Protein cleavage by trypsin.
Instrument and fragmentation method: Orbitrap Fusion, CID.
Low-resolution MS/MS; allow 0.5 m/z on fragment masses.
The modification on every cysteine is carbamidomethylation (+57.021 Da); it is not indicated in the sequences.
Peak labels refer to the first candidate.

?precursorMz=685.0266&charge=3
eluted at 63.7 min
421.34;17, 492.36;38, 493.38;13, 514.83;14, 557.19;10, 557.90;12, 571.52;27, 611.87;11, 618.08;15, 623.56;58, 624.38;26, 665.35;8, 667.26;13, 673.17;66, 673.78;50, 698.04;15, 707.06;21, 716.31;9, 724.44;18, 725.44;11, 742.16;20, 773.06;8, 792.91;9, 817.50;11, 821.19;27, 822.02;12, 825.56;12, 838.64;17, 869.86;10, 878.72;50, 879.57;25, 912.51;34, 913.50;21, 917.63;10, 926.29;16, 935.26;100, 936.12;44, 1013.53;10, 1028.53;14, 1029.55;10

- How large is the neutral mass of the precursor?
  Neutral mass: 2052.058 Da; formula: (m/z − 1.00728) × 3.

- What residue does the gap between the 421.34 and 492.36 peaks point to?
  Difference 71.02, in line with alanine (A) (residue mass 71.04).

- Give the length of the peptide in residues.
  Residues: 19.

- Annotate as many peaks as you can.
  421.34  y3
492.36  y4
493.38  y4 M+1
514.83  b10^2
571.52  b11^2 or b6
623.56  y5
624.38  y5 M+1
665.35  b13^2
707.06  b14-H2O^2
724.44  y6
742.16  y13^2
821.19  y15^2
825.56  y7
878.72  y16^2
912.51  y8
913.50  y8 M+1
935.26  y17^2
1028.53  b10
1029.55  b10 M+1

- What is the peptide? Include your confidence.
  AILDGTGDREISTTMAFVR
Probability correct: 99%

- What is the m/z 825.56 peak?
  That peak, m/z 825.56, is y7: the last 7 residues (TTMAFVR), charge 1+.

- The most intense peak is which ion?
  What appears at m/z 935.26 is y17^2, namely the last 17 residues (LDGTGDREISTTMAFVR), charge 2+.